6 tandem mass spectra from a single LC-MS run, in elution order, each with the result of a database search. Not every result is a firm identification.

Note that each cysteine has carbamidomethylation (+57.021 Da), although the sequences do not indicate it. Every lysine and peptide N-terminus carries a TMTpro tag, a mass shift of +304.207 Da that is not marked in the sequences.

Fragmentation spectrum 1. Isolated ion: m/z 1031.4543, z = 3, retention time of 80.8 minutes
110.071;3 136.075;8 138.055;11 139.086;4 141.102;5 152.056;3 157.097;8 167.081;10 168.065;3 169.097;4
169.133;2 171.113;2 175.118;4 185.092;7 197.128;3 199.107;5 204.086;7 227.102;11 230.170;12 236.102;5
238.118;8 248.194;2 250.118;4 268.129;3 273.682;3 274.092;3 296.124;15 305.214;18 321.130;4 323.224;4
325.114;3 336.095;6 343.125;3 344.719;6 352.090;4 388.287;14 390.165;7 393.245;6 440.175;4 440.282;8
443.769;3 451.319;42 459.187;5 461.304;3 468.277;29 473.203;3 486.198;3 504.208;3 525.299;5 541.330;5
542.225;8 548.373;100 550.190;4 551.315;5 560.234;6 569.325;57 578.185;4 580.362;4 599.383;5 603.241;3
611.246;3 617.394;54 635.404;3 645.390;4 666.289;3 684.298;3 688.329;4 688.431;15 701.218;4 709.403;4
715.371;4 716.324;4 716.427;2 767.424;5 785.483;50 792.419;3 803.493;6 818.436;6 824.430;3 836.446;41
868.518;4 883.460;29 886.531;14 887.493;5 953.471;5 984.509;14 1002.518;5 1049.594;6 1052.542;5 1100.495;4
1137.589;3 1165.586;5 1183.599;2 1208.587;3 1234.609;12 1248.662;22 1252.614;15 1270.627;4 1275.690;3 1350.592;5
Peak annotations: 451.319 = y(1); 548.373 = y(2); 715.371 = y(3); 883.460 = y(5); 984.509 = y(6); 468.277 = b(1); 569.325 = b(2); 767.424 = b(4); 617.394 = y(3)-H3PO4; 688.431 = y(4)-H3PO4; 344.719 = y(4)-H3PO4²⁺; 785.483 = y(5)-H3PO4; 393.245 = y(5)-H3PO4²⁺; 886.531 = y(6)-H3PO4; 443.769 = y(6)-H3PO4²⁺; 1049.594 = y(7)-H3PO4; 525.299 = y(7)-H3PO4²⁺; 1275.690 = y(9)-H3PO4; 551.315 = b(2)-H2O; 836.446 = b(5)-H3PO4; 1100.495 = b(7)-H2O; 1183.599 = b(8)-H3PO4; 1270.627 = b(9)-H3PO4; 1350.592 = b(9)-H2O; 440.282 = a(1); 541.330 = a(2); 141.102 = PA-CO internal; 157.097 = PS-CO internal; 167.081 = PS-H2O internal; 169.097 = PA internal; 171.113 = TP-CO internal; 185.092 = PS internal; 199.107 = TP internal; 227.102 = PE internal; 336.095 = PAS[Phospho] internal; 352.090 = S[Phospho]PS internal; 390.165 = PEY internal; 550.190 = PTS[Phospho]PS internal; 578.185 = PSS[Phospho]PE internal; 136.075 = immonium Y; 305.214 = tag ion
Candidate sequences:
  YTPTS[Phospho]PSYSPSS[Phospho]PEYTPAS[Phospho]PK - 0.75
  YTPTS[Phospho]PSYSPS[Phospho]SPEYTPAS[Phospho]PK - 0.20
The peaks do not settle the modification site.
Precursor neutral mass: 3091.341 Da

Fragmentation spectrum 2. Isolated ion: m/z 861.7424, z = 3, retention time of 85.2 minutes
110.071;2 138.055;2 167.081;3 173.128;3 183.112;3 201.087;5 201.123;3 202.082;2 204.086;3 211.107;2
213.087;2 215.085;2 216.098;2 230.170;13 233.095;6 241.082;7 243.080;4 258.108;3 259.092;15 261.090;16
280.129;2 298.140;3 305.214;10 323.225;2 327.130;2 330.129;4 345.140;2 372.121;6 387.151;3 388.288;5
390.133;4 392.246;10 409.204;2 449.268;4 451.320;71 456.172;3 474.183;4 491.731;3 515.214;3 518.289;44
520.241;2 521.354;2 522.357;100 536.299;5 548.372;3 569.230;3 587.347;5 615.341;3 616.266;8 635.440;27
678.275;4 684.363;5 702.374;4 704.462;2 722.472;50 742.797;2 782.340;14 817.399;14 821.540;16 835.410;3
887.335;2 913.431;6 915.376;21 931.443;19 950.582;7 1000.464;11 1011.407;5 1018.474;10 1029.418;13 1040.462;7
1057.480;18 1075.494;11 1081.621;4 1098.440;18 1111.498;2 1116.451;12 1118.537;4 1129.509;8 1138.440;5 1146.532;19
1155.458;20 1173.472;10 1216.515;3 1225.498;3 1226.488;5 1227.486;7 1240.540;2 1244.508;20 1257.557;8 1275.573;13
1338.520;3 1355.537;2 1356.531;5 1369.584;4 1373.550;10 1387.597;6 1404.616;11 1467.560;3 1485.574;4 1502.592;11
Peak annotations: 451.320 = y(1); 522.357 = y(2); 635.440 = y(3); 722.472 = y(4); 821.540 = y(5); 950.582 = y(6); 1081.621 = y(7); 392.246 = b(1); 449.268 = b(2); 616.266 = b(3); 915.376 = b(6); 1029.418 = b(7); 1116.451 = b(8); 1173.472 = b(9); 1244.508 = b(10); 1373.550 = b(11); 1502.592 = b(12); 704.462 = y(4)-H2O; 518.289 = b(3)-H3PO4; 615.341 = b(4)-H3PO4; 702.374 = b(5)-H3PO4; 782.340 = b(5)-H2O; 817.399 = b(6)-H3PO4; 931.443 = b(7)-H3PO4; 1011.407 = b(7)-H2O; 1018.474 = b(8)-H3PO4; 1098.440 = b(8)-H2O; 1075.494 = b(9)-H3PO4; 1155.458 = b(9)-H2O; 1146.532 = b(10)-H3PO4; 1226.488 = b(10)-H2O; 1227.486 = b(10)-NH3; 1275.573 = b(11)-H3PO4; 1355.537 = b(11)-H2O; 1356.531 = b(11)-NH3; 1404.616 = b(12)-H3PO4; 1485.574 = b(12)-NH3; 1216.515 = a(10); 173.128 = SL-CO internal; 183.112 = SL-H2O internal; 201.087 = AE internal; 201.123 = SL internal; 202.082 = NS internal; 216.098 = SGA internal; 233.095 = EM-CO internal; 241.082 = EE-H2O internal; 243.080 = EM-H2O internal; 258.108 = GAE internal; 259.092 = EE internal; 261.090 = EM internal; 330.129 = AEE internal; 345.140 = SGAE internal; 372.121 = EEM-H2O internal; 387.151 = GAEE internal; 390.133 = EEM internal; 305.214 = tag ion
Candidate sequences:
  SGS[Phospho]PSDNSGAEEMEVSLAK - 0.98
Modified residues: phosphorylation on S3; Calculated monoisotopic mass: 2582.2068 Da; Backbone bonds with an ion: 16 of 18; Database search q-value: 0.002; Precursor neutral mass: 2582.205 Da

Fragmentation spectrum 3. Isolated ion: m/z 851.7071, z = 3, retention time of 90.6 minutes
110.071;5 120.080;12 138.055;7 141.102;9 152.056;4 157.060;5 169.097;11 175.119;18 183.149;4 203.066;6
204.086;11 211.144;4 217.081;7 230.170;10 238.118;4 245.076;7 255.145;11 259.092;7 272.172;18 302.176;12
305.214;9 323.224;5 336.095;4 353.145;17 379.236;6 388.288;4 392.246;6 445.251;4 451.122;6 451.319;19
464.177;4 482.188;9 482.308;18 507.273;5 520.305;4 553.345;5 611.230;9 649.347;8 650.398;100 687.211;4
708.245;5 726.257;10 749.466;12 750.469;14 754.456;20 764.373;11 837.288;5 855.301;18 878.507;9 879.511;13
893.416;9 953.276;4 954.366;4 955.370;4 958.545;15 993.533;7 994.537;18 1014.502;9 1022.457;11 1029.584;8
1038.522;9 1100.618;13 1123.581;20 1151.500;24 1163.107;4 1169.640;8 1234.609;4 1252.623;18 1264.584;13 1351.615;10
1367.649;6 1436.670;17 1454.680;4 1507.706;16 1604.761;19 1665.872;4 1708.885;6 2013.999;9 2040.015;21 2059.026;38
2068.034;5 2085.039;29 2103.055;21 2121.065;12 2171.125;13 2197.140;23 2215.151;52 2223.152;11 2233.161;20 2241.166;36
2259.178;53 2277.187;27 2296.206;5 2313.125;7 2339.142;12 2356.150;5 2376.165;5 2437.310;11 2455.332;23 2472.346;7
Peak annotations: 175.119 = y(1); 445.251 = y(4); 754.456 = y(7); 958.545 = y(9); 1029.584 = y(10); 1100.618 = y(11); 392.246 = b(1); 507.273 = b(2); 1169.640 = y(12)-H3PO4; 764.373 = b(5)-H3PO4; 120.080 = immonium F; 305.214 = tag ion
Candidate sequences:
  SDS[Phospho]STS[Phospho]RTS[Phospho]AAGFPLVAAQR - 0.30
  SDS[Phospho]STSRT[Phospho]S[Phospho]AAGFPLVAAQR - 0.15
  SDSST[Phospho]S[Phospho]RTS[Phospho]AAGFPLVAAQR - 0.10
  SDSS[Phospho]TS[Phospho]RTS[Phospho]AAGFPLVAAQR - 0.10
The peaks do not settle the modification site.
Precursor neutral mass: 2552.099 Da

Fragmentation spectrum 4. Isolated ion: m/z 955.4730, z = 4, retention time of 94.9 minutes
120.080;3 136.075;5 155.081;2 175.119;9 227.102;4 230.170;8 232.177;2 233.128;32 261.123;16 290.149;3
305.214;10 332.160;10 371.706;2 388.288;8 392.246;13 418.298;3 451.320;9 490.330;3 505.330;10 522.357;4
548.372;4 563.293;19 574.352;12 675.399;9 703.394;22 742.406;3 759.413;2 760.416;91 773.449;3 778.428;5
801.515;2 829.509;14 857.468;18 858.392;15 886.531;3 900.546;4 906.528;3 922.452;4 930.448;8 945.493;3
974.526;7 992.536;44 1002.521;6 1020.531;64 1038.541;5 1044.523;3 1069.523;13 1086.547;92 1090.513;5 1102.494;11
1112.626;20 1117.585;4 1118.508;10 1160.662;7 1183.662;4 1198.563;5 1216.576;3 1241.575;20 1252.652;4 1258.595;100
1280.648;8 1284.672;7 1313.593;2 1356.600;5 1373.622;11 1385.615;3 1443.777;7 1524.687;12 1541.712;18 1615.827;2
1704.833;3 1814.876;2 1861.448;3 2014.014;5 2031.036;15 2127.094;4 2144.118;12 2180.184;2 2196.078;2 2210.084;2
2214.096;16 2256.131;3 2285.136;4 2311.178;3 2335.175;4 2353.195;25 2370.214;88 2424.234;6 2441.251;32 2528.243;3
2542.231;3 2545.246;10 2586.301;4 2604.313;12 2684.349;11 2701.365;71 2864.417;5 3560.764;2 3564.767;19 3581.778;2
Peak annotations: 175.119 = y(1); 563.293 = y(5); 1086.547 = y(9); 1258.595 = y(11); 1373.622 = y(12); 1541.712 = y(14); 2031.036 = y(16); 2144.118 = y(17); 2370.214 = y(19); 2441.251 = y(20); 2604.313 = y(21); 2701.365 = y(22); 392.246 = b(1); 505.330 = b(2); 778.428 = b(5); 1118.508 = b(7); 922.452 = y(8)-NH3; 1069.523 = y(9)-NH3; 1241.575 = y(11)-NH3; 1356.600 = y(12)-NH3; 1524.687 = y(14)-NH3; 2014.014 = y(16)-NH3; 2127.094 = y(17)-NH3; 2256.131 = y(18)-NH3; 2353.195 = y(19)-NH3; 2424.234 = y(20)-NH3; 2586.301 = y(21)-H2O; 2684.349 = y(22)-NH3; 574.352 = b(3)-H2O; 703.394 = b(4)-H2O; 760.416 = b(5)-H2O; 857.468 = b(6)-H2O; 1090.513 = a(7); 155.081 = GP internal; 227.102 = PE internal; 233.128 = PY-CO internal; 261.123 = PY internal; 332.160 = PYA internal; 490.330 = GK internal; 829.509 = PELGK internal; 120.080 = immonium F; 136.075 = immonium Y; 305.214 = tag ion
Candidate sequences:
  SLSEGPY[Phospho]PYAPELGKPAN[Deamidated]GDFGYRPAGYR - 0.90
Modified residues: phosphorylation on Y7 and deamidation on N18; Calculated monoisotopic mass: 3817.8638 Da; Backbone bonds with an ion: 15 of 28; Precursor neutral mass: 3817.863 Da

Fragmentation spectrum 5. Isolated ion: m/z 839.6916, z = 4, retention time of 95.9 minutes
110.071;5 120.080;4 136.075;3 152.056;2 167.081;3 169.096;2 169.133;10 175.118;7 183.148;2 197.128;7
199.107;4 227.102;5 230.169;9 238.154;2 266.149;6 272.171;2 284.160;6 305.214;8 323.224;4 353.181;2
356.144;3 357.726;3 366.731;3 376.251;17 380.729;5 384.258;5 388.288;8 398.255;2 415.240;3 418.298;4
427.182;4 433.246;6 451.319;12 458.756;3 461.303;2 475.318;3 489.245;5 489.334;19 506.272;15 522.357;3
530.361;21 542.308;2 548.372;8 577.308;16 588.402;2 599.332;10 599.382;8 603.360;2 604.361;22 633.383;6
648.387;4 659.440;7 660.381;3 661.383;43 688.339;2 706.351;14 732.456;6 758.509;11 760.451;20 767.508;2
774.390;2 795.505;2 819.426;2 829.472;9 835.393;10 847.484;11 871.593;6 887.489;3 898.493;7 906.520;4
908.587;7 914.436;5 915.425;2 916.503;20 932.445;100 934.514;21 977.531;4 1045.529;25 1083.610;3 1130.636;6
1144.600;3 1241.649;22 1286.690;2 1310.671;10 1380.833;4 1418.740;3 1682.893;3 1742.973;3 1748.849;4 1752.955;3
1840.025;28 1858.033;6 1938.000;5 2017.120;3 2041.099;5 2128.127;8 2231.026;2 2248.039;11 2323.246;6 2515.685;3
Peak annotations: 175.118 = y(1); 506.272 = y(4); 577.308 = y(5); 706.351 = y(6); 835.393 = y(7); 932.445 = y(8); 1045.529 = y(9); 1144.600 = y(10); 1241.649 = y(11); 1858.033 = y(14); 376.251 = b(1); 489.334 = b(2); 604.361 = b(3); 661.383 = b(4); 760.451 = b(5); 847.484 = b(6); 934.514 = b(7); 1130.636 = b(9); 489.245 = y(4)-NH3; 688.339 = y(6)-H2O; 914.436 = y(8)-H2O; 915.425 = y(8)-NH3; 1310.671 = y(12)-H2O; 1742.973 = y(13)-H2O; 1840.025 = y(14)-H2O; 977.531 = y(15)-H2O²⁺; 2041.099 = y(16)-H2O; 2128.127 = y(17)-H3PO4; 829.472 = b(6)-H2O; 916.503 = b(7)-H2O; 1286.690 = b(11)-H3PO4; 2017.120 = b(15)-H3PO4; 732.456 = a(5); 906.520 = a(7); 169.096 = AP internal; 169.133 = PV-CO internal; 197.128 = PV internal; 199.107 = PE-CO internal; 227.102 = PE internal; 266.149 = SPV-H2O internal; 284.160 = SPV internal; 356.144 = PEE internal; 427.182 = PEEA internal; 530.361 = PK internal; 120.080 = immonium F; 305.214 = tag ion
Candidate sequences:
  ALN[Deamidated]GVSSPVS[Phospho]SNPKSPVLPEEAPFSR - 0.90
Modified residues: deamidation on N3 and phosphorylation on S10; Calculated monoisotopic mass: 3354.7358 Da; Backbone bonds with an ion: 18 of 25; Precursor neutral mass: 3354.737 Da

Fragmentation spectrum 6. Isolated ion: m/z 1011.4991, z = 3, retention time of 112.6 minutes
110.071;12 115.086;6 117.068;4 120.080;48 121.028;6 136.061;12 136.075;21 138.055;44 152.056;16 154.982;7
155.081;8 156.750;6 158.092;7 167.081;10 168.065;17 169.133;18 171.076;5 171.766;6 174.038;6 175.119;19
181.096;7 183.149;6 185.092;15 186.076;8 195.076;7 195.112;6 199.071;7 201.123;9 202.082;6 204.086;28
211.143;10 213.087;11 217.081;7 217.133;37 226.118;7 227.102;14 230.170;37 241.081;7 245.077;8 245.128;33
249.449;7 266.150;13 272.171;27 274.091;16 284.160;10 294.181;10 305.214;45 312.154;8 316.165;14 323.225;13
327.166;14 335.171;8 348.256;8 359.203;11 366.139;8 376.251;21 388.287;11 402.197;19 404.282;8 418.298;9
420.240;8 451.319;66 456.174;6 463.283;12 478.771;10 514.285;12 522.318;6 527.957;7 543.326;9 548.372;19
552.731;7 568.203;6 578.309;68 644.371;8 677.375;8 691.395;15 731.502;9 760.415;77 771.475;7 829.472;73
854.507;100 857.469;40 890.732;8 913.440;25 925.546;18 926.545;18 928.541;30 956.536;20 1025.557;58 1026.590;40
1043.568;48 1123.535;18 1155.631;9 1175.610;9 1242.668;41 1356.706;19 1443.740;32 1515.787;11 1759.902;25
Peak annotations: 175.119 = y(1); 272.171 = y(2); 359.203 = y(3); 543.326 = y(5); 644.371 = y(6); 854.507 = y(8); 925.546 = y(9); 1026.590 = y(10); 1155.631 = y(11); 1242.668 = y(12); 1356.706 = y(13); 1443.740 = y(14); 376.251 = b(1); 463.283 = b(2); 578.309 = b(3); 691.395 = b(4); 158.092 = y(1)-NH3; 760.415 = b(5)-H3PO4; 857.469 = b(6)-H3PO4; 956.536 = b(7)-H3PO4; 1043.568 = b(8)-H3PO4; 1123.535 = b(8)-H2O; 348.256 = a(1); 266.150 = PVS-H2O internal; 284.160 = PVS internal; 316.165 = PFA internal; 120.080 = immonium F; 305.214 = tag ion; 926.545 = y(9)+i
Candidate sequences:
  ASDLS[Phospho]PVSMPFASNSETAPLTLASPR selected as M+2 - 0.99
Modified residues: phosphorylation on S5; Calculated monoisotopic mass: 3029.4742 Da; Backbone bonds with an ion: 16 of 25; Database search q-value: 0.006; Precursor neutral mass: 3031.475 Da (M+2 peak)

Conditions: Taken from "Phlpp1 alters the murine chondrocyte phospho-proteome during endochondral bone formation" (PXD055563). Organism of origin: Mus musculus. Conditions of this sample: material: chondrocytes; extract: phosphopeptide enriched (Fe-NTA); fraction: 11. Digestion: trypsin. Mass spectrometer: Orbitrap Fusion Lumos.